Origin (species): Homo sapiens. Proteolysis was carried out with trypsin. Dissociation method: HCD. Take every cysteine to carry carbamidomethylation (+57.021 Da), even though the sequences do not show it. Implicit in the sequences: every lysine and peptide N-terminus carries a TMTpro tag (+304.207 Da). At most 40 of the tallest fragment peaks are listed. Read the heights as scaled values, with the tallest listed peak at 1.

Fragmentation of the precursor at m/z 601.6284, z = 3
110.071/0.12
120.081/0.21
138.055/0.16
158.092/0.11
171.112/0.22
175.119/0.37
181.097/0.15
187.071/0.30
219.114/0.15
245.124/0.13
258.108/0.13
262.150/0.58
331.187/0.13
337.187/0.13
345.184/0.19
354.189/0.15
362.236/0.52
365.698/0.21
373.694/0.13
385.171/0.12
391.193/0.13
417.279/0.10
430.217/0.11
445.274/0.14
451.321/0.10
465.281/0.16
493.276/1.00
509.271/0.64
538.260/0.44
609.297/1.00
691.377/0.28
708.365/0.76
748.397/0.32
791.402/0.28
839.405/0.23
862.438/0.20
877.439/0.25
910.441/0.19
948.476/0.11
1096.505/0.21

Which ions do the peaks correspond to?
175.119 = y1; 262.150 = y2; 391.193 = y3; 538.260 = y4; 609.297 = y5; 708.365 = y6; 362.236 = b1; 493.276 = b2; 691.377 = b4; 748.397 = b5; 877.439 = b6; 948.476 = b7; 158.092 = y1-NH3; 245.124 = y2-NH3; 791.402 = y7-CH4SO; 862.438 = y8-CH4SO; 465.281 = a2; 171.112 = VA internal; 187.071 = GE internal; 219.114 = AF internal; 258.108 = GEA internal; 385.171 = PTGE internal; 120.081 = F immonium

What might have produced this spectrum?
1. GMPTGEAM[Oxidation]VAFESR (near certain)

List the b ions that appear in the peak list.
b1, b2, b4, b5, b6 and b7.

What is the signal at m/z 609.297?
m/z 609.297 is identified as y5, representing the last 5 residues (AFESR), charge 1+.

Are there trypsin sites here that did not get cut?
No missed cleavages.

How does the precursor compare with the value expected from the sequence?
The calculated m/z equals 601.6294; accordingly, the error equals -1.6 ppm.